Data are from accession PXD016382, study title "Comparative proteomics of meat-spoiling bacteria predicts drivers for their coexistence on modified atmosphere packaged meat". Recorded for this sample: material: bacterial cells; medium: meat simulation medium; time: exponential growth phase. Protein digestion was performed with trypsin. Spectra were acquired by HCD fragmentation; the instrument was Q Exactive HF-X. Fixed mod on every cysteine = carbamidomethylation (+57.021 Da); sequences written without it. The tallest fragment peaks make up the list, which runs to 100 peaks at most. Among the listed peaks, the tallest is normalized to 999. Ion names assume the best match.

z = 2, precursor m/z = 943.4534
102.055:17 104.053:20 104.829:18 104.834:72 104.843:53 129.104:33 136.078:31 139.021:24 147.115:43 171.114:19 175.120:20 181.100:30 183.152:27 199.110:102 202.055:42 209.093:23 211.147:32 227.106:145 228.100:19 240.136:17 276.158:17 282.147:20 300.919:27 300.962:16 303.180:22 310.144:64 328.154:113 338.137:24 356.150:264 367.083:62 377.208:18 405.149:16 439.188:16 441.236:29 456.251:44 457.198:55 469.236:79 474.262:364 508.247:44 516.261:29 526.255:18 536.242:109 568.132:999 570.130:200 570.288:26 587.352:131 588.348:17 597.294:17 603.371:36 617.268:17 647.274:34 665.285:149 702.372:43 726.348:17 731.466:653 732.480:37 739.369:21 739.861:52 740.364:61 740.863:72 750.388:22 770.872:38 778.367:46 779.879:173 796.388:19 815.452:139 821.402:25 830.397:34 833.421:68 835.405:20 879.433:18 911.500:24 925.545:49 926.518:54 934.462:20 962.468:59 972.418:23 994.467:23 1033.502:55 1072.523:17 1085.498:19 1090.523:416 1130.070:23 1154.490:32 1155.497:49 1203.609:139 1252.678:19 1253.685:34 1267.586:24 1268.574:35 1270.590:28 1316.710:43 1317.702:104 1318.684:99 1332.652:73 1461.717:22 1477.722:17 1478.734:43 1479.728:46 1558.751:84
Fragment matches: y1 +K (147.115); y2 +E (276.158); y3 +T (377.208); y4 +P (474.262); y5 +L (587.352); y6 +D (702.372); y7 +M (833.421); y8 +E (962.468); y9 +A (1033.502); y10 +G (1090.523); y11 +I (1203.609); y12 +E (1332.652); y14 +PE (1558.751); y14++ (779.879); y15++ +T (830.397); b2 +EP (227.106); b3 +T (328.154); b7 (796.388); y1-H2O (129.104); y4-H2O (456.251); y9-H2O++ (508.247); y14-H2O++ (770.872); y15-H2O++ (821.402); b2-H2O (209.093); b3-H2O (310.144); b5-H2O (536.242); b6-H2O (665.285); b7-H2O (778.367); a1 (102.055); a2 (199.110); int. PEE-H2O (338.137); int. PEE (356.150); int. TPEE (457.198); int. PEEI (469.236); int. PEEIG (526.255); int. PEEIGA (597.294); imm(M) (104.053)
Matches: {"EPTPEEIGAEMDLPTEK": "99%"}
Molecular formula: C80H128N18O32S
Theoretical neutral mass: 1884.8663 Da
Error: +13.8 ppm
Share of listed intensity explained: 45%
Backbone bonds with an ion: 14 of 16
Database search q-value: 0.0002
From protein: RNA polymerase sigma factor SigA (rpoD, A0AAW9JNF9)
Position in protein: 240-256
Residues the ladder does not order: E1-P2, P4-E5